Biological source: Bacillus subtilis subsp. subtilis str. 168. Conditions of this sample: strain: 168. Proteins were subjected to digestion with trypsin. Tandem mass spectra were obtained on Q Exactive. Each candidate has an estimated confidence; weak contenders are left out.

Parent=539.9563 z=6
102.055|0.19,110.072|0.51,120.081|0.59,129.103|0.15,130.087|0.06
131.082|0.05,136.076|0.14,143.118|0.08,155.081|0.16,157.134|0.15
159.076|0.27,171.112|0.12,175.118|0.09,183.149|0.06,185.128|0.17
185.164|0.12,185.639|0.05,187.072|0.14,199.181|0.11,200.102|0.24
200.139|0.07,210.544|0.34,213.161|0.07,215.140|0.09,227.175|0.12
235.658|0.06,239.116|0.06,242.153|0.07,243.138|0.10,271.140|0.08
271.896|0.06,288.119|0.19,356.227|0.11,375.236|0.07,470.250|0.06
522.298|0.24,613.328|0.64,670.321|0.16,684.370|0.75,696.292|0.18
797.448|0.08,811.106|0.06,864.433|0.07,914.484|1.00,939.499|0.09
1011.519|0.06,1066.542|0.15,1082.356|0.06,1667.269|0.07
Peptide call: IREVDALTGEILGDRDHVAIFPASHFVTR [90%]
Mods: none | Elemental formula: C144H228N42O43 | Calculated mass: 3233.6945 Da | Bonds covered: 7 of 28 | Source protein: UvrABC system protein B (uvrB, P37954) | Species: Bacillus subtilis | Observed mass: 3233.694 Da | Stretches of unproven order: I1-D5, T8-F21, P22-H25, V27-T28
Identified fragments:
102.055: E immonium
110.072: H immonium
120.081: F immonium
131.082: internal TG-CO
143.118: internal LG-CO
157.134: internal AL-CO
159.076: internal TG
171.112: internal LG
175.118: y1
185.128: internal AL
187.072: internal DA
199.181: internal IL-CO
215.140: internal LT
227.175: internal IL
288.119: internal TGE
375.236: y3
522.298: y4
613.328: b5
684.370: b6
797.448: b7
914.484: y8
1066.542: b10-H2O